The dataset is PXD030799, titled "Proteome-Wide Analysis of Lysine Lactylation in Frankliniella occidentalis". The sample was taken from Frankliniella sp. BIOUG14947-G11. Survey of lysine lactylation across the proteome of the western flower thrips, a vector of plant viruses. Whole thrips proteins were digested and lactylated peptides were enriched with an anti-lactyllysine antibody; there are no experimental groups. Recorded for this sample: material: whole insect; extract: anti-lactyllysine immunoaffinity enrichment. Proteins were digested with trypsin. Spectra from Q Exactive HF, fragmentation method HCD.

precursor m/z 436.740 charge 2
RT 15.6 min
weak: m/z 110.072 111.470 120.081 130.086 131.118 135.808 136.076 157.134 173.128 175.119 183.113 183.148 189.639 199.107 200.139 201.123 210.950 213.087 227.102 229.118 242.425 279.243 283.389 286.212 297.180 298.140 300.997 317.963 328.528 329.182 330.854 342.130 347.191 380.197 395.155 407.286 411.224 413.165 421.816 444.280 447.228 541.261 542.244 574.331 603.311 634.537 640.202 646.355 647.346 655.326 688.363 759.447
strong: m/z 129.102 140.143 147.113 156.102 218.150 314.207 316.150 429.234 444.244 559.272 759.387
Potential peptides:
  IK[Lactyl]DPEAK [0.90]
Theoretical neutral mass: 871.4651 Da
Matched intensity: 71%
Backbone bonds with an ion: 6 of 6
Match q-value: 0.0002
Order not fixed by the main ion series: none
Interpreted peaks: 129.10 y1-H2O+ | 130.09 y1-NH3+ | 147.11 y1+ | 199.11 int. PE-CO | 200.14 y2-H2O+ | 201.12 y2-NH3+ | 213.09 int. DP | 218.15 y2+ | 227.10 int. PE | 286.21 a2+ | 297.18 b2-NH3+ | 298.14 int. PEA | 314.21 b2+ | 316.15 int. K[Lactyl]D | 329.18 y3-H2O+ | 342.13 int. DPE | 347.19 y3+ | 380.20 y6++ | 411.22 b3-H2O+ | 413.17 int. DPEA | 429.23 b3+ | 444.24 y4+ | 541.26 y5-H2O+ | 542.24 y5-NH3+ | 559.27 y5+ | 655.33 b5+ | 759.39 y6+